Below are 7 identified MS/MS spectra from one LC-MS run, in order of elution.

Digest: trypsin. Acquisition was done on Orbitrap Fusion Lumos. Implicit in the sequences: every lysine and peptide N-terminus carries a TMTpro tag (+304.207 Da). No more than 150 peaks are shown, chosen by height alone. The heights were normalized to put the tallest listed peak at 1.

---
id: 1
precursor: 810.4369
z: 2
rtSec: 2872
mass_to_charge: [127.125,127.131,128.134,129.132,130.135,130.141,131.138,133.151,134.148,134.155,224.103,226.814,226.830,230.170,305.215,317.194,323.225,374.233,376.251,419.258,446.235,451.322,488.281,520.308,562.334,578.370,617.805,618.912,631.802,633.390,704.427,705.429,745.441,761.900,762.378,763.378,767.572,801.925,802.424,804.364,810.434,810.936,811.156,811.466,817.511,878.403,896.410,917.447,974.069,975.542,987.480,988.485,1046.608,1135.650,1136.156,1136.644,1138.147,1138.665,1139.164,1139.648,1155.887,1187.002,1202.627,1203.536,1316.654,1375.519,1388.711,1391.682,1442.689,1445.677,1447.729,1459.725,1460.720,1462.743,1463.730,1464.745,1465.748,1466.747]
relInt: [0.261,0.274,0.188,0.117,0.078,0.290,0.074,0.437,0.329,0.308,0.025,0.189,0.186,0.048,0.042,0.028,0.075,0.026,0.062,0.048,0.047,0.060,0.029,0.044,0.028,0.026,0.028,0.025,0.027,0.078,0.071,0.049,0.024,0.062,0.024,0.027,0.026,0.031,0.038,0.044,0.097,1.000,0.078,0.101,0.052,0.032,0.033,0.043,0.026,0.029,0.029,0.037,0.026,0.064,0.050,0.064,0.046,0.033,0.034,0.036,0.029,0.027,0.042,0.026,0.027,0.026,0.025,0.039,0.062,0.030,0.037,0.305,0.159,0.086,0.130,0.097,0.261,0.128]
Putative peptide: NTLAIGGNEEAAR
Certainty: 0.90
Not ruled out: none
Explained peaks: reporter ion (127.125), reporter ion (127.131), reporter ion (128.134), reporter ion (129.132), reporter ion (130.135), reporter ion (130.141), reporter ion (131.138), reporter ion (133.151), reporter ion (134.148), reporter ion (134.155), tag ion (305.215), y3 (317.194), b1 (419.258), y4 (446.235), b2 (520.308), b3 (633.390), b4 (704.427), b4 isotope (705.429), p-17^2 (801.925), p-17^2 isotope (802.424), p^2 (810.434), b5 (817.511), y10 (987.480)

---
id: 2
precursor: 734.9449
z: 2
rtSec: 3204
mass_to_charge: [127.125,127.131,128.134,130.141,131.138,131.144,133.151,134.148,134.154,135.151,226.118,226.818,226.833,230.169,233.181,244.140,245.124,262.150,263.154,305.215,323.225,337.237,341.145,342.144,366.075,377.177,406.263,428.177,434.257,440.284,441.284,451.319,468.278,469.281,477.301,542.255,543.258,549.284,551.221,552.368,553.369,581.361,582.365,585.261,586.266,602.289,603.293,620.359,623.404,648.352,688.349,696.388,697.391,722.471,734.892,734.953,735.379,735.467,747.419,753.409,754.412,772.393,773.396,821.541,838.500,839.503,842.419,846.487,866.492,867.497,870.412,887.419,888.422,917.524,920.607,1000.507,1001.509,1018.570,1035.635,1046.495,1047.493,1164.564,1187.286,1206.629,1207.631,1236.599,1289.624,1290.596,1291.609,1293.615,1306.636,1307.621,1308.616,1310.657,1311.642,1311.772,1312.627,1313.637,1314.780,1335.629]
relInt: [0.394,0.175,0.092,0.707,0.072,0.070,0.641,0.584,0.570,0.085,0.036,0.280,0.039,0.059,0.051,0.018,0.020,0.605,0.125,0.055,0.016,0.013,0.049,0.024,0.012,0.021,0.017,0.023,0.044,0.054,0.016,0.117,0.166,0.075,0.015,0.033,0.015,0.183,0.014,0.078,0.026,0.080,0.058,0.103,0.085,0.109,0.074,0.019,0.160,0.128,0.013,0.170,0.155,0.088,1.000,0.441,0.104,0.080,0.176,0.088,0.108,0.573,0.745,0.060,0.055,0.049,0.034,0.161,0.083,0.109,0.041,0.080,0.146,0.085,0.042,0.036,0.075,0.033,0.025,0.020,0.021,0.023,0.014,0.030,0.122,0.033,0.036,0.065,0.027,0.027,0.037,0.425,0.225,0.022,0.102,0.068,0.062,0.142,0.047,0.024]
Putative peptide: EDVVVATK
Certainty: 0.99
Not ruled out: none
Explained peaks: reporter ion (127.125), reporter ion (127.131), reporter ion (128.134), reporter ion (130.141), reporter ion (131.138), reporter ion (131.144), reporter ion (133.151), reporter ion (134.148), reporter ion (134.154), reporter ion (135.151), tag ion (305.215), a1 (406.263), b1 (434.257), y1 (451.319), b2 (549.284), y2 (552.368), y2 isotope (553.369), a3 (620.359), y3 (623.404), b3 (648.352), y4 (722.471), b4 (747.419), y5 (821.541), b5 (846.487), b6 (917.524), y6 (920.607), b7 (1018.570), y7 (1035.635)

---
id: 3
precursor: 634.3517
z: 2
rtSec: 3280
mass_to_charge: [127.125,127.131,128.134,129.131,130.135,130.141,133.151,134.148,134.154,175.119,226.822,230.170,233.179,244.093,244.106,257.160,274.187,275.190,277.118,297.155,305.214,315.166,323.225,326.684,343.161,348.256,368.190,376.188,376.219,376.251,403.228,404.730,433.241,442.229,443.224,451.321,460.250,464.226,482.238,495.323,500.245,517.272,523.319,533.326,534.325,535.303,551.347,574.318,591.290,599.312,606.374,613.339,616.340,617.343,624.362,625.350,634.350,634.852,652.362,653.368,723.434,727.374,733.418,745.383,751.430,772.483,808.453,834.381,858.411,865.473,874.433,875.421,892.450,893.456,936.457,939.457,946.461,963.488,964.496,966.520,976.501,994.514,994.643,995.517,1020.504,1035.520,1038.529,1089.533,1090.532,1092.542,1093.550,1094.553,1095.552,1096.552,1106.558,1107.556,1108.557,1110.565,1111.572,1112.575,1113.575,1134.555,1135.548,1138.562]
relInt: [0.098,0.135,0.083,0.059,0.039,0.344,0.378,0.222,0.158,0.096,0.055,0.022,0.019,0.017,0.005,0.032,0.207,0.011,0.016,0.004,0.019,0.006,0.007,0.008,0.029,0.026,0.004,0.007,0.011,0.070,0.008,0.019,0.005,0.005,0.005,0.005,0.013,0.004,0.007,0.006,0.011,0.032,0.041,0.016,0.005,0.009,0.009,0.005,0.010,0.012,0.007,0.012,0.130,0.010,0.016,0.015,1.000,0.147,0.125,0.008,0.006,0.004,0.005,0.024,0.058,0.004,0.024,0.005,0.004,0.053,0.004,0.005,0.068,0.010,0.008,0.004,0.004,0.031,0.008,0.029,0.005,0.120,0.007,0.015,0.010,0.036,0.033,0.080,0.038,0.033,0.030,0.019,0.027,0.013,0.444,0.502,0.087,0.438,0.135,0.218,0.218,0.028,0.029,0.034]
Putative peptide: AFEVGGEVR
Certainty: 0.99
Not ruled out: none
Explained peaks: reporter ion (127.125), reporter ion (127.131), reporter ion (128.134), reporter ion (129.131), reporter ion (130.135), reporter ion (130.141), reporter ion (133.151), reporter ion (134.148), reporter ion (134.154), y1 (175.119), internal-GGE (244.093), y2-17 (257.160), y2 (274.187), y2 isotope (275.190), tag ion (305.214), internal-EVGG (343.161), a1 (348.256), internal-FEV (376.188), b1 (376.251), y3 (403.228), y4-17 (443.224), y4 (460.250), a2 (495.323), y5-17 (500.245), y5 (517.272), b2 (523.319), y6-17 (599.312), y6 (616.340), y6 isotope (617.343), a3 (624.362), p-18^2 (625.350), p^2 (634.350), p^2 isotope (634.852), b3 (652.362), b3 isotope (653.368), a4 (723.434), y7-18 (727.374), b4-18 (733.418), y7 (745.383), b4 (751.430), b5 (808.453), b6 (865.473), y8-18 (874.433), y8-17 (875.421), y8 (892.450), y8 isotope (893.456), a7 (966.520), b7-18 (976.501), b7 (994.514), b7 isotope (995.517)

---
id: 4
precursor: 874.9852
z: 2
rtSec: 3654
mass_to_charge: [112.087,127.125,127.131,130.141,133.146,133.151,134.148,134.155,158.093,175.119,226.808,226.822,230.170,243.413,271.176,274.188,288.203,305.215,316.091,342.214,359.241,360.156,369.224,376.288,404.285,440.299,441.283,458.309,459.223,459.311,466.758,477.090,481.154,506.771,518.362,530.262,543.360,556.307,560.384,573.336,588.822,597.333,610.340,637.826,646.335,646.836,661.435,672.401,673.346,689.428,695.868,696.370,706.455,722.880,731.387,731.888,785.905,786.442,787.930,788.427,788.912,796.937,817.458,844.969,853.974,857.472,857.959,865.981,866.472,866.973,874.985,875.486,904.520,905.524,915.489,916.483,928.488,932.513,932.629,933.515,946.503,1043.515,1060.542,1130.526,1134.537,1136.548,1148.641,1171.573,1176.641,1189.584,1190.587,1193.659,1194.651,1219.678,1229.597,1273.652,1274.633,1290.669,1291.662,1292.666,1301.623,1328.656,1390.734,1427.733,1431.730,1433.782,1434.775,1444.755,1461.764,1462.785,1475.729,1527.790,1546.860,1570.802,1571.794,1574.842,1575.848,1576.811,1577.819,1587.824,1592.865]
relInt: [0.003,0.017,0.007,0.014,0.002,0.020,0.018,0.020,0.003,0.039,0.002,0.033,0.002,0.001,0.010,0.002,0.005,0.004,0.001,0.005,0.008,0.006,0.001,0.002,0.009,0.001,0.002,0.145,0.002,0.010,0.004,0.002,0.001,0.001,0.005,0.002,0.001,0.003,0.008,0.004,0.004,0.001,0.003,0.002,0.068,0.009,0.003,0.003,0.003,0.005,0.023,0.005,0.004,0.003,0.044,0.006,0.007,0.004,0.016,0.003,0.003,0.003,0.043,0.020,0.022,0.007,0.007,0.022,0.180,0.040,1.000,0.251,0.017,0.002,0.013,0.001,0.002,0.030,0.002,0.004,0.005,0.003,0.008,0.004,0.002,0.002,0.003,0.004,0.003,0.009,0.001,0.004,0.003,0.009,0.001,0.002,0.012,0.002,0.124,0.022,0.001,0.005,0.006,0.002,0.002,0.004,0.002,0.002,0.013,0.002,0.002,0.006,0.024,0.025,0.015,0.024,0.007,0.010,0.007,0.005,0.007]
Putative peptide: VRENEPFDVALR
Certainty: 0.99
Not ruled out: none
Explained peaks: imm(R-17) (112.087), reporter ion (127.125), reporter ion (127.131), reporter ion (130.141), reporter ion (133.146), reporter ion (133.151), reporter ion (134.148), reporter ion (134.155), y1-17 (158.093), y1 (175.119), y2-17 (271.176), y2 (288.203), tag ion (305.215), y3-17 (342.214), y3 (359.241), internal-PFD (360.156), a1 (376.288), b1 (404.285), y4-18 (440.299), y4-17 (441.283), y4 (458.309), internal-PFDV (459.223), y4 isotope (459.311), b6-17^2 (506.771), internal-PFDVA (530.262), b2-17 (543.360), y5-17 (556.307), b2 (560.384), y5 (573.336), b7^2 (588.822), b8-17^2 (637.826), b8^2 (646.335), b8^2 isotope (646.836), a3 (661.435), b3-17 (672.401), y11^2 (673.346), b3 (689.428), b9^2 (695.868), b9^2 isotope (696.370), b10-17^2 (722.880), b10^2 (731.387), b10^2 isotope (731.888), b4-17 (786.442), b11^2 (787.930), b11^2 isotope (788.427), y7 (817.458), p-18^2 (865.981), p-17^2 (866.472), p-17^2 isotope (866.973), p^2 (874.985), p^2 isotope (875.486), a5 (904.520), a5 isotope (905.524), b5-17 (915.489), y8-18 (928.488), b5 (932.513), b5 isotope (933.515), y8 (946.503), y9-17 (1043.515), y9 (1060.542), a7 (1148.641), y10-18 (1171.573), b7 (1176.641), y10 (1189.584), y10 isotope (1190.587), b8-18 (1273.652), b8-17 (1274.633), b8 (1291.662), b8 isotope (1292.666), y11-17 (1328.656), b9 (1390.734), b10 (1461.764), a11 (1546.860), b11 (1574.842), b11 isotope (1575.848)

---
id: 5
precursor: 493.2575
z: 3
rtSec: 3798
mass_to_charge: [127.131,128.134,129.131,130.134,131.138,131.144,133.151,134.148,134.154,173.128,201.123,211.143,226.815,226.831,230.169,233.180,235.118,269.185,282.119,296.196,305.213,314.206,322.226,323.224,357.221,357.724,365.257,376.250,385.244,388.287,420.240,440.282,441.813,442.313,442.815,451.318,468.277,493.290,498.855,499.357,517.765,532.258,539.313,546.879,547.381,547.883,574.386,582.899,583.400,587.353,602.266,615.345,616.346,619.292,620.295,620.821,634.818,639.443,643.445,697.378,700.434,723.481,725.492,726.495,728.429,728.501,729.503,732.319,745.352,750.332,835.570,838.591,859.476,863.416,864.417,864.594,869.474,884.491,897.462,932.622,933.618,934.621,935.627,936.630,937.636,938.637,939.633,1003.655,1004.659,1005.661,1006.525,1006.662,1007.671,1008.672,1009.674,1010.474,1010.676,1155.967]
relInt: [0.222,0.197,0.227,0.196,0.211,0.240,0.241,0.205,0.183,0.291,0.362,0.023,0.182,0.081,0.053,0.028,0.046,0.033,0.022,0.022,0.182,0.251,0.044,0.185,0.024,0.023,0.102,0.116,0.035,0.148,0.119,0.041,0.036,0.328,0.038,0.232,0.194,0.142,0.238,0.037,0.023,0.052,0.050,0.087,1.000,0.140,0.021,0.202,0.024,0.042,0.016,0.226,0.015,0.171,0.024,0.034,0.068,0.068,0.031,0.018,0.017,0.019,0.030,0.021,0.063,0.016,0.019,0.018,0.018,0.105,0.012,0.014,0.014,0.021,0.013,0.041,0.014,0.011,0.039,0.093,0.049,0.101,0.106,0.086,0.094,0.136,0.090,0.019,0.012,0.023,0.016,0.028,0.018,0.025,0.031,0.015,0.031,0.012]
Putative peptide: YFLMSGHYR
Certainty: 0.90
Not ruled out: none
Explained peaks: reporter ion (127.131), reporter ion (128.134), reporter ion (129.131), reporter ion (130.134), reporter ion (131.138), reporter ion (131.144), reporter ion (133.151), reporter ion (134.148), reporter ion (134.154), tag ion (305.213), a1 (440.282), b1 (468.277), y4 (532.258), a2 (587.353), y5-17 (602.266), b2 (615.345), b2 isotope (616.346), y5 (619.292), y5 isotope (620.295), a3 (700.434), b3 (728.429), y6-18 (732.319), y6 (750.332), b4 (859.476), y7 (863.416), y7 isotope (864.417), y8 (1010.474)

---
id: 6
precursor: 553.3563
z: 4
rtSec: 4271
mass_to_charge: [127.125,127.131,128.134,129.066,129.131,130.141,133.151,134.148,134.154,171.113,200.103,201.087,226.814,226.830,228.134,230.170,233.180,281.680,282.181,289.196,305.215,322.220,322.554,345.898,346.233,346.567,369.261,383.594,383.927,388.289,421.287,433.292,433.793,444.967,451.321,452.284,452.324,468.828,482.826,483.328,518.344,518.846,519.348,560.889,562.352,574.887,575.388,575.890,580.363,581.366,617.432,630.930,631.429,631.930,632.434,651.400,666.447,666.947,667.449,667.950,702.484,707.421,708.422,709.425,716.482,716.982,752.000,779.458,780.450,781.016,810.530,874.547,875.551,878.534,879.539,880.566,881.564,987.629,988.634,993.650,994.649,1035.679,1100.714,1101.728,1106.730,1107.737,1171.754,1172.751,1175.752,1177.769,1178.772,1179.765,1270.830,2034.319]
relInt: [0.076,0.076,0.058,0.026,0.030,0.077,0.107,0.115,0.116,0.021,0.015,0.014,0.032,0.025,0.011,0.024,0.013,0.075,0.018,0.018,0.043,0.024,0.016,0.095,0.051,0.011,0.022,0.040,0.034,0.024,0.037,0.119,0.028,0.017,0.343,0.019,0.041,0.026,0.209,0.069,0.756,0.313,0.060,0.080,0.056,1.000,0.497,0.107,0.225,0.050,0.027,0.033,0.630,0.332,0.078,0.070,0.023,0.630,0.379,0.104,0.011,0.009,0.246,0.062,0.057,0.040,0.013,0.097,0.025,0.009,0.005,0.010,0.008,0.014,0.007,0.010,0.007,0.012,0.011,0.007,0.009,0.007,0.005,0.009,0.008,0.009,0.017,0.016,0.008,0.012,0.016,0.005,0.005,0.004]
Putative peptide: KQVAILAVAGAEK
Certainty: 0.99
Not ruled out: none
Explained peaks: reporter ion (127.125), reporter ion (127.131), reporter ion (128.134), internal-AG (129.066), reporter ion (129.131), reporter ion (130.141), reporter ion (133.151), reporter ion (134.148), reporter ion (134.154), internal-VA (171.113), internal-AGA (200.103), internal-AE (201.087), internal-QV (228.134), y2-18^2 (281.680), y2-18^2 isotope (282.181), tag ion (305.215), b1^2 (369.261), b2^2 (433.292), b2^2 isotope (433.793), y1 (451.321), y1 isotope (452.324), b3^2 (482.826), b3^2 isotope (483.328), b4^2 (518.344), b4^2 isotope (518.846), b4^2 2nd isotope (519.348), y2-18 (562.352), b5^2 (574.887), b5^2 isotope (575.388), b5^2 2nd isotope (575.890), y2 (580.363), y2 isotope (581.366), b6^2 (631.429), b6^2 isotope (631.930), b6^2 2nd isotope (632.434), y3 (651.400), b7^2 (666.947), b7^2 isotope (667.449), b7^2 2nd isotope (667.950), y4 (708.422), y4 isotope (709.425), b8^2 (716.482), b8^2 isotope (716.982), b9^2 (752.000), y5 (779.458), y6 (878.534), y6 isotope (879.539), b4 (1035.679)

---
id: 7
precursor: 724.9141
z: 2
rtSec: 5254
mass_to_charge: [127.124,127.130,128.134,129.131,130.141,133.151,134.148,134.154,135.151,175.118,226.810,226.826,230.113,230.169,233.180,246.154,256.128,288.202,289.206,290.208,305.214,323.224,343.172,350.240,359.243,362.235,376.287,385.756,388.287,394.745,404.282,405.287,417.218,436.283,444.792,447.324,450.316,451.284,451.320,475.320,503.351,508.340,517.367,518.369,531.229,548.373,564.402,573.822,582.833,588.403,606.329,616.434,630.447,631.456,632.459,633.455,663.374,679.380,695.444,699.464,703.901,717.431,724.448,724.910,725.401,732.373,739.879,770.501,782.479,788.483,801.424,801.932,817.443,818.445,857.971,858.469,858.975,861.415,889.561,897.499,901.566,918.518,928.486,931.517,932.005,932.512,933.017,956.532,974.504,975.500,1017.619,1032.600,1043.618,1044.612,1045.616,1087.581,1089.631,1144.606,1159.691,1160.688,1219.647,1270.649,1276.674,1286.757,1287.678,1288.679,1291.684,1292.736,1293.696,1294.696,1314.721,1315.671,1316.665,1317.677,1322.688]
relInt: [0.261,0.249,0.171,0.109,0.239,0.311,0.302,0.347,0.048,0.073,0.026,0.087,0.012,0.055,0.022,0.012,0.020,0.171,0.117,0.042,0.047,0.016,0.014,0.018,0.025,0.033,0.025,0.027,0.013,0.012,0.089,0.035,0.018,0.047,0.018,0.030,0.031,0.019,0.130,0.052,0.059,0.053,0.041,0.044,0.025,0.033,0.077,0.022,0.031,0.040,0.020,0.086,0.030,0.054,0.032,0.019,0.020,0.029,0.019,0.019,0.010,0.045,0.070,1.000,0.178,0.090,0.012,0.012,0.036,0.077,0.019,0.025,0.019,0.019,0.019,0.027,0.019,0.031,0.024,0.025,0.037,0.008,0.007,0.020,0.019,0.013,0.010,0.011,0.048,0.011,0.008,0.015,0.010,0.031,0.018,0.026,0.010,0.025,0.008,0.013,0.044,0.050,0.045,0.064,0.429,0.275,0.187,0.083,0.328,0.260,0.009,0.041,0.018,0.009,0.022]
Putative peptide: GILEALMGNAR
Certainty: 0.99
Not ruled out: none
Explained peaks: reporter ion (127.124), reporter ion (127.130), reporter ion (128.134), reporter ion (129.131), reporter ion (130.141), reporter ion (133.151), reporter ion (134.148), reporter ion (134.154), reporter ion (135.151), y1 (175.118), y2 (246.154), tag ion (305.214), y3-17 (343.172), b1 (362.235), y4 (417.218), a2 (447.324), b2 (475.320), y5-17 (531.229), b3 (588.403), b4 (717.431), p^2 (724.910), y7 (732.373), b5 (788.483), y8 (861.415), b6 (901.566), y9 (974.504), y9 isotope (975.500), b7 (1032.600), y10 (1087.581), b8 (1089.631)
Likely co-fragmented peptide: VVITATQM[Oxidation]LDSMIK, 3+, precursor 725.42. Ions: y1 (451.320), b2 (503.351), y2 (564.402), b3 (616.434), y3 (695.444), b6 (889.561), y5 (897.499), b7 (1017.619)